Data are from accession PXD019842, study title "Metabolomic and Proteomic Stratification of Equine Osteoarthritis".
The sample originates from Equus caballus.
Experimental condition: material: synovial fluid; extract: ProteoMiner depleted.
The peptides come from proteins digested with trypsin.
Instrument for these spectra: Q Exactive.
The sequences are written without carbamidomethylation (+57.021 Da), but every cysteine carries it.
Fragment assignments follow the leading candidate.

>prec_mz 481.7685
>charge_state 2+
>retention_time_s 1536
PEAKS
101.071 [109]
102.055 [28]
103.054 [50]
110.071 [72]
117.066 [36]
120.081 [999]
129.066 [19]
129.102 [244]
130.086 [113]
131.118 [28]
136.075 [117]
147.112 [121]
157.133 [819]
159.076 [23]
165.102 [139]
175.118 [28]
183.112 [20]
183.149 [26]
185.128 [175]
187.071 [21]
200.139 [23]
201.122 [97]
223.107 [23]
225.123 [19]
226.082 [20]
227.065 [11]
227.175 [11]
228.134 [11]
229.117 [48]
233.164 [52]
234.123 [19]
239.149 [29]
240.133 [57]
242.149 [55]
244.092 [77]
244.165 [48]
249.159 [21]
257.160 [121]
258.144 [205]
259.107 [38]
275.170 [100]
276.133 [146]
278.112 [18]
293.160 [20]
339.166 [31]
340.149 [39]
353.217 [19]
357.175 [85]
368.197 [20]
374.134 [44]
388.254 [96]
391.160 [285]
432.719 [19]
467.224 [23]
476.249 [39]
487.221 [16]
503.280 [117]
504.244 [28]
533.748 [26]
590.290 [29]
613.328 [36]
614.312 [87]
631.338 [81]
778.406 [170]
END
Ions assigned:
101.07: imm. Q
120.08: imm. F
129.10: y1-H2O
130.09: y1-NH3
147.11: y1
157.13: a2
185.13: b2
201.12: int. DL-CO
229.12: int. DL
242.15: int. LQ
244.09: int. QD
257.16: y2-H2O
258.14: y2-NH3
275.17: y2
276.13: int. FQ
357.18: int. QDL
388.25: y3
391.16: int. FQD
503.28: y4
504.24: int. LFQD
613.33: y5-H2O
614.31: y5-NH3
631.34: y5
778.41: y6
Likeliest peptide: ALFQDLQK
P(correct): 99%
Lower-ranked matches: none close
Mods: none
Chemical formula: C44H71N11O13
Theoretical neutral mass: 961.5233 Da
Precursor error: -0.9 ppm
Intensity explained: 77%
Bond coverage: 6 of 7
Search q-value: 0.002
Measured neutral mass: 961.522 Da